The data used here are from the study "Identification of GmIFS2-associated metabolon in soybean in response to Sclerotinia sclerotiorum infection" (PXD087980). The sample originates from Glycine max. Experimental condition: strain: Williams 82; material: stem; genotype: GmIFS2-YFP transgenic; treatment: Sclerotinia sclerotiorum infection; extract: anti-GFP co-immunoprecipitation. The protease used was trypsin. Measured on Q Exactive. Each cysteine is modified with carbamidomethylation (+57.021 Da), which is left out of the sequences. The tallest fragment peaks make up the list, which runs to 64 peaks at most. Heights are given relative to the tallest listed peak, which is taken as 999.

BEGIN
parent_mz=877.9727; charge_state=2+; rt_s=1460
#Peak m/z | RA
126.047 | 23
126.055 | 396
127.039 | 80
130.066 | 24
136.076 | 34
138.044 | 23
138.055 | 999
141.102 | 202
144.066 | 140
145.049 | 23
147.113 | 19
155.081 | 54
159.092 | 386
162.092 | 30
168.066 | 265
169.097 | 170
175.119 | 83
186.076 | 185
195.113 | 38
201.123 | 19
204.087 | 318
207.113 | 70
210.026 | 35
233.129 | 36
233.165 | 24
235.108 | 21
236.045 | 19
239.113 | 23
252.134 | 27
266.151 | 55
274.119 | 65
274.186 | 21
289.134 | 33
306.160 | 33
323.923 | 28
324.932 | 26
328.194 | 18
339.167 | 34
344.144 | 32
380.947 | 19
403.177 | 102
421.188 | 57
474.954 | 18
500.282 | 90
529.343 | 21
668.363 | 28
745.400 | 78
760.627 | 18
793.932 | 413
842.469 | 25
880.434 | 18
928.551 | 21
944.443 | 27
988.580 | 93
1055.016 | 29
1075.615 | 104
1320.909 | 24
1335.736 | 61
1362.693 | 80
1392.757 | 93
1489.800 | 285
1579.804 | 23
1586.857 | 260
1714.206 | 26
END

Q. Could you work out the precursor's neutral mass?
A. M = (m/z − 1.00728) × 2 = 1753.931 Da.

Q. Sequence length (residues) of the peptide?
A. Residue count: 18.

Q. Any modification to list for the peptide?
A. None to report.

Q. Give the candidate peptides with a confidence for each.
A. APPPGPYSGTSTLALVAR
Certainty: fairly confident

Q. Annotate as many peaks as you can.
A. 136.08 [immonium Y], 141.10 [a2+], 169.10 [b2+], 175.12 [y1+], 252.13 [PPG internal], 266.15 [b3+], 328.19 [y3-NH3+], 529.34 [y5+], 668.36 [y13++], 745.40 [y15++], 793.93 [y16++], 842.47 [y17++], 988.58 [y10+], 1075.62 [y11+], 1335.74 [y13+], 1392.76 [y14+], 1489.80 [y15+], 1586.86 [y16+]

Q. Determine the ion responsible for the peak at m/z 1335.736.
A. You are looking at y13+ at m/z 1335.736, which corresponds to the last 13 residues (PYSGTSTLALVAR), charge 1+.

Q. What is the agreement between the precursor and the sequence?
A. The calculated m/z equals 877.9754; accordingly, the error equals -3.1 ppm.

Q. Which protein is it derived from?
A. Uncharacterized protein (LOC100500400, K7LFD7), residues 2 to 19 (other genes whose proteins hold it: 1).

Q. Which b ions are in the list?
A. b2 and b3.